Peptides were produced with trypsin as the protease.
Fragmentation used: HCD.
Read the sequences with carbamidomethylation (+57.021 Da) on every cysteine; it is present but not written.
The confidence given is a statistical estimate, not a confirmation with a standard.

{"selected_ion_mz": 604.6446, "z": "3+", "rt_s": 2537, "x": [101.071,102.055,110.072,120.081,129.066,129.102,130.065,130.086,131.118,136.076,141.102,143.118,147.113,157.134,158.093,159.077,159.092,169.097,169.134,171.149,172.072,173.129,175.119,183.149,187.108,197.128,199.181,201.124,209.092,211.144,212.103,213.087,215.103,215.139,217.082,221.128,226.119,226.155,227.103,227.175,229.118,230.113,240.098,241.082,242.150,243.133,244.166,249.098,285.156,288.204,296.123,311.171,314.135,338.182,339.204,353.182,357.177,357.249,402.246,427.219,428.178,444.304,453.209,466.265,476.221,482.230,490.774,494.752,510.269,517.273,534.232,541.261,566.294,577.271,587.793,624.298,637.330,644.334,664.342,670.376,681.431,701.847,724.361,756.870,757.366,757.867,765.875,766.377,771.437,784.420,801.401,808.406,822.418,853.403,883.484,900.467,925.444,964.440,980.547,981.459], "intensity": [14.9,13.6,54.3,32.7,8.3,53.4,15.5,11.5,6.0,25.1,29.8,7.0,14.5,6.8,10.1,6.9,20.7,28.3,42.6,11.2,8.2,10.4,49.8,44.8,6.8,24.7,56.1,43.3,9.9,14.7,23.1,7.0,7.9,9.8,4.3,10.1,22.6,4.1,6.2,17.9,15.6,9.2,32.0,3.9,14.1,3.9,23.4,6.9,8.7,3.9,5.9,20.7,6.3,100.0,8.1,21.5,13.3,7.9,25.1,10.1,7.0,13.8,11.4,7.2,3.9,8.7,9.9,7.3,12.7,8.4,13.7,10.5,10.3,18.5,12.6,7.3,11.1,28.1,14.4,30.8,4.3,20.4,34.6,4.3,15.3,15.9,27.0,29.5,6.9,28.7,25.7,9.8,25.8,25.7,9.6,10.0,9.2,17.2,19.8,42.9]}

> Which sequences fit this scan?
APIQDIWYHEDRIR
P(correct): 0.99
Runners-up: n/a

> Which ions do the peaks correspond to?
{"immonium Q": 101.071, "immonium E": 102.055, "immonium H": 110.072, "immonium Y": 136.076, "a2": 141.102, "y1-17": 158.093, "immonium W": 159.092, "b2": 169.097, "y1": 175.119, "y2": 288.204, "internal PIQ": 339.204, "internal IQD": 357.177, "y3": 444.304, "y7^2": 494.752, "y8^2": 587.793, "y9^2": 644.334, "y10^2": 701.847, "y11-18^2": 756.870, "y11-17^2": 757.366, "y11-17^2 M+1": 757.867, "y11^2": 765.875, "y11^2 M+1": 766.377, "y6-17": 808.406, "y12^2": 822.418}